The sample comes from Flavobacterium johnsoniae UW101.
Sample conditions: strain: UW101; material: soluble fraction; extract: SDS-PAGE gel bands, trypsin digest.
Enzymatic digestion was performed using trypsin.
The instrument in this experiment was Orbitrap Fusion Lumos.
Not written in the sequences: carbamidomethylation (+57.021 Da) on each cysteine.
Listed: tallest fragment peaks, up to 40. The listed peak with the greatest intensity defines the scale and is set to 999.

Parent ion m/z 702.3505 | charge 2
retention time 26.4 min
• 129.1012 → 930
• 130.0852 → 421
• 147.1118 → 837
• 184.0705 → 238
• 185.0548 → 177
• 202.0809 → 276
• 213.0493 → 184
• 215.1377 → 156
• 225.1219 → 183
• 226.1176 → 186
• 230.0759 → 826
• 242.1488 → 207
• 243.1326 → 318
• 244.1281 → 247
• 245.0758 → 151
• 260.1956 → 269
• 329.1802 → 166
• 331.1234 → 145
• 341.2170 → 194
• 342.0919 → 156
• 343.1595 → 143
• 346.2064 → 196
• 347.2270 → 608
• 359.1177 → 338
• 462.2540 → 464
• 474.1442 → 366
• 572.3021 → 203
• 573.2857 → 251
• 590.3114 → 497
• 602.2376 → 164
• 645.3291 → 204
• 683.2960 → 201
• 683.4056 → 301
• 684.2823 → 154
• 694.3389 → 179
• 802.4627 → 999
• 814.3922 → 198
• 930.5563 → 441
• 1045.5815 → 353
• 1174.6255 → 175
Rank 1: NDEDKVIQDSLK (very strong, 99%)
PTMs: none; Theoretical neutral mass: 1402.6940 Da; Share of listed intensity explained: 82%; Bonds covered: 10 of 11; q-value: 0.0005; Stretches of unproven order: V6-I7
Peak identities:
147.1118 → y1
260.1956 → y2
347.2270 → y3
462.2540 → y4
590.3114 → y5
802.4627 → y7
930.5563 → y8
1045.5815 → y9
1174.6255 → y10
645.3291 → y11^2
230.0759 → b2
359.1177 → b3
474.1442 → b4
602.2376 → b5
814.3922 → b7
129.1012 → y1-H2O
130.0852 → y1-NH3
572.3021 → y5-H2O
573.2857 → y5-NH3
213.0493 → b2-NH3
342.0919 → b3-NH3
683.2960 → b6-H2O
684.2823 → b6-NH3
202.0809 → a2
331.1234 → a3
242.1488 → internal IQ
244.1281 → internal DK
245.0758 → internal DE
341.2170 → internal VIQ